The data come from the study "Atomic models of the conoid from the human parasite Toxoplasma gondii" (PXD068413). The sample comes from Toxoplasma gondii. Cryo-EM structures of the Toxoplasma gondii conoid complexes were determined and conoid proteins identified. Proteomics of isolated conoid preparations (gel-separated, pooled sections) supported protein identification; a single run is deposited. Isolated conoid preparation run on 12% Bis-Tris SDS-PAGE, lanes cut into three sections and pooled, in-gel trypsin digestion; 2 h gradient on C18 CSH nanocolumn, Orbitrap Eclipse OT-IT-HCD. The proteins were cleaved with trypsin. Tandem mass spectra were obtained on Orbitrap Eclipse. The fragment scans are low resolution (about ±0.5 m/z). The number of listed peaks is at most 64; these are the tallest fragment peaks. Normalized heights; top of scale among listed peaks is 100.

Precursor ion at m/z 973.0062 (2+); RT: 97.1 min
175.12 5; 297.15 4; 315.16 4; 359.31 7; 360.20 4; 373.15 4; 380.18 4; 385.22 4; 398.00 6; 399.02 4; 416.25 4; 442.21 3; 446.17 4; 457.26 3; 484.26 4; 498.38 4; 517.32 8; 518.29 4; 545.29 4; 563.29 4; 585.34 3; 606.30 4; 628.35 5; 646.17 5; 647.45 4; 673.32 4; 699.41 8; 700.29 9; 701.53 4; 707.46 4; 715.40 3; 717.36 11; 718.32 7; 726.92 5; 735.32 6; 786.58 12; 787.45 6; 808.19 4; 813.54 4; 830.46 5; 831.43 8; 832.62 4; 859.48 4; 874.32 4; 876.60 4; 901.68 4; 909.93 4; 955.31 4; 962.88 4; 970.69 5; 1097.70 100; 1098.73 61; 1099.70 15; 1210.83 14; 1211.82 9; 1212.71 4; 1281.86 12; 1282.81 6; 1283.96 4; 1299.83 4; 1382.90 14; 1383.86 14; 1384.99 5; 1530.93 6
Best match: EANTFTAIPVDALQDALR
Conf.: confident
Alternatives: none in contention
Modified residues: none; Calculated monoisotopic mass: 1943.9953 Da; Mass error: +1.3 ppm; Explained intensity: 66%; Bonds covered: 11 of 17; Residues whose order the peaks leave open: E1-N3, P9-V10, L13-D15, A16-L17
Annotation: 175.12 y1+; 359.31 y3+; 715.40 y6+; 786.58 y7+; 901.68 y8+; 1097.70 y10+; 1210.83 y11+; 1281.86 y12+; 1382.90 y13+; 315.16 b3+; 416.25 b4+; 563.29 b5+; 735.32 b7+; 457.26 y4-NH3+; 585.34 y5-NH3+; 297.15 b3-H2O+; 545.29 b5-H2O+; 647.45 b6-NH3+; 717.36 b7-H2O+; 830.46 b8-H2O+; 831.43 b8-NH3+; 707.46 a7+; 787.45 y7+ isotope; 832.62 b8-NH3+ isotope; 1098.73 y10+ isotope; 1211.82 y11+ isotope; 1282.81 y12+ isotope; 1383.86 y13+ isotope